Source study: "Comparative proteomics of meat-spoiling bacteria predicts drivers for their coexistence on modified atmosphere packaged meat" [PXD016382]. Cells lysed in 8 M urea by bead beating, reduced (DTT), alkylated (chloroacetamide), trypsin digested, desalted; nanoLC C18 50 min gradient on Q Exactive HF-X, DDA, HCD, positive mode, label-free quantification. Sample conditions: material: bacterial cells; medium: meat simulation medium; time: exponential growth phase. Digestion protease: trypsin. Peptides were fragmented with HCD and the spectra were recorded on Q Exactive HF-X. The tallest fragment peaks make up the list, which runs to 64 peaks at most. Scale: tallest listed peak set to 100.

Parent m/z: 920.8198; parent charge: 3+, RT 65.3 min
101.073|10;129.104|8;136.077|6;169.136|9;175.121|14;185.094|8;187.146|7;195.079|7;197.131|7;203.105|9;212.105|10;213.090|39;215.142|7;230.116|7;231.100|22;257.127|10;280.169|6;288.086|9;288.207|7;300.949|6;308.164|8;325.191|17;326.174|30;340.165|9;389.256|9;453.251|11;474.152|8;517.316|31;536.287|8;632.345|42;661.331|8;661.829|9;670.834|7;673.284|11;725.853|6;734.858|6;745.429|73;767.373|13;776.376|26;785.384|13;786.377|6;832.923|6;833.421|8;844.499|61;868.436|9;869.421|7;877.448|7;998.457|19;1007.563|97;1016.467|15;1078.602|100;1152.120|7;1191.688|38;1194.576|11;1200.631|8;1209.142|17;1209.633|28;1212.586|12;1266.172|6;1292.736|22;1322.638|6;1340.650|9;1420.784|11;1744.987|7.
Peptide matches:
#1 ETLN(+0.98)GDADKAPVQQTLAYVLDQTLR [70%]
Observed mass: 2759.438 Da
Peak assignments: imm Q 101.073 | imm Y 136.077 | internal-PV-CO 169.136 | y1 175.121 | internal-TL-CO 187.146 | internal-PV 197.131 | a2 203.105 | internal-QT-H2O 212.105 | b2-H2O 213.090 | internal-TL 215.142 | internal-QT 230.116 | b2 231.100 | internal-QQ 257.127 | internal-N(+0.98)GD 288.086 | y2 288.207 | y5-NH3++ 308.164 | internal-PVQ 325.191 | b3-H2O 326.174 | y3 389.256 | internal-PVQQ 453.251 | y4 517.316 | y5 632.345 | b13-H2O++ 661.829 | b13++ 670.834 | b14-H2O++ 725.853 | b14++ 734.858 | y6 745.429 | b15-H2O++ 776.376 | b15++ 785.384 | b16-H2O++ 832.923 | b16-H2O++ M+1 833.421 | y7 844.499 | b17-H2O++ 868.436 | b17++ 877.448 | b10-H2O 998.457 | y8 1007.563 | b10 1016.467 | y9 1078.602 | y10 1191.688 | b12-H2O 1194.576 | y22-NH3++ 1200.631 | y22++ 1209.142 | b12 1212.586 | y11 1292.736 | b13-H2O 1322.638 | b13 1340.650 | y12 1420.784 | y15 1744.987